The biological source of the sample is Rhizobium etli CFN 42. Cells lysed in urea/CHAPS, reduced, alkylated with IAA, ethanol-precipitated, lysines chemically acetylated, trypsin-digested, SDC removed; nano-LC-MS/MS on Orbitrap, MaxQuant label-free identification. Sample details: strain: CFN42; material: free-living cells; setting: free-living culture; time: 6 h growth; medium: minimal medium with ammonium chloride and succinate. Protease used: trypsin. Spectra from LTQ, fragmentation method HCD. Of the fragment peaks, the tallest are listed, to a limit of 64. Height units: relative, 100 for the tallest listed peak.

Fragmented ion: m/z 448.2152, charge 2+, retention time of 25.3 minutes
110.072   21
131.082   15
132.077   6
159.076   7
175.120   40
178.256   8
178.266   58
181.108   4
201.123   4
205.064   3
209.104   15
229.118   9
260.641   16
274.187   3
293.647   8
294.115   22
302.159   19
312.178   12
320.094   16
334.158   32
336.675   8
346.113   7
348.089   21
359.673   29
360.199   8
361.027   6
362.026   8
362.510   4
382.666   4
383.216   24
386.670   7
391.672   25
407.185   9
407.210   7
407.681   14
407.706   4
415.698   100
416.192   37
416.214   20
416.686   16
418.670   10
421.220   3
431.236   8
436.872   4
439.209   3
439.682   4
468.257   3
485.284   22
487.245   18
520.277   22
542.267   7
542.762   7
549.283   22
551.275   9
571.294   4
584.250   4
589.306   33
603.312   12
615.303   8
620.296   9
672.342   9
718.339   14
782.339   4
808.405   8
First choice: IDM[Oxidation]HAHR 0.99
Formula: C36H58N14O11S | Precursor mass error: +3.2 ppm | Bonds covered: 6 of 6 | Protein's organism: Rhizobium etli | Neutral mass: 894.416 Da
Assigned peaks:
- 175.12: y1+
- 312.18: y2+
- 383.22: y3+
- 520.28: y4+
- 260.64: y4++
- 334.16: y5++
- 782.34: y6+
- 391.67: y6++
- 229.12: b2+
- 584.25: b5+
- 603.31: y5-CH4SO+
- 302.16: y5-CH4SO++
- 718.34: y6-CH4SO+
- 359.67: y6-CH4SO++
- 382.67: y6-H2O++
- 201.12: a2+
- 416.21: prec-CH4SO++
- 439.21: prec-H2O++
- 110.07: imm H